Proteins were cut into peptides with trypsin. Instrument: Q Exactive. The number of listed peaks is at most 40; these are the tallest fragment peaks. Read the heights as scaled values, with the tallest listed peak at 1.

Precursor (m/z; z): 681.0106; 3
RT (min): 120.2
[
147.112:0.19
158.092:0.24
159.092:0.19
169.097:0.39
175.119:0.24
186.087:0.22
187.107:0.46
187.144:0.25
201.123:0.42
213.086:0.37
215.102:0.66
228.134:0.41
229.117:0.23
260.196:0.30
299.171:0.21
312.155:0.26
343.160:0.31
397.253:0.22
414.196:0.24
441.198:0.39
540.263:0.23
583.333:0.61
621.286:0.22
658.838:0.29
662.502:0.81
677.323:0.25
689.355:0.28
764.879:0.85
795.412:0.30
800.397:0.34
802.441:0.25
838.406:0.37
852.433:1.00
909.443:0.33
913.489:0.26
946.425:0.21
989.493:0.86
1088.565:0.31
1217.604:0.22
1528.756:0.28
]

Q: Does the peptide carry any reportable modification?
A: No.

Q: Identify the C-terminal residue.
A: Lysine, symbol K.

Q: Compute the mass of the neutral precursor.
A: Mass (neutral) 2040.010 Da, computed as (m/z − 1.00728) × 3.

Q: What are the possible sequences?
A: VDINAPDVEVHGPDWHLK
Match confidence: 0.99

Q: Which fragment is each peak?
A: y1 147.112 | internal NA-CO 158.092 | W immonium 159.092 | internal AP 169.097 | internal NA 186.087 | a2 187.107 | internal DI-CO 201.123 | internal PD 213.086 | b2 215.102 | internal IN 228.134 | internal DI 229.117 | y2 260.196 | internal INA 299.171 | internal PDV 312.155 | internal DIN 343.160 | y3 397.253 | internal DINA 414.196 | internal PDVE 441.198 | internal PDVEV 540.263 | y4 583.333 | y11^2 658.838 | internal PDVEVH 677.323 | y13^2 764.879 | y6 795.412 | y14^2 800.397 | y7 852.433 | y8 989.493 | y9 1088.565 | y10 1217.604 | y13 1528.756

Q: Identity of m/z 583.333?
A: m/z 583.333 is y4: the last 4 residues (WHLK), charge 1+.

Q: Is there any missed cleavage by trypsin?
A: None present.

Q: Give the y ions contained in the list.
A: y1, y2, y3, y4, y6, y7, y8, y9, y10, y11, y13 and y14.

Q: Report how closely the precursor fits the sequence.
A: The computed m/z is 681.0094; the error is therefore +1.7 ppm.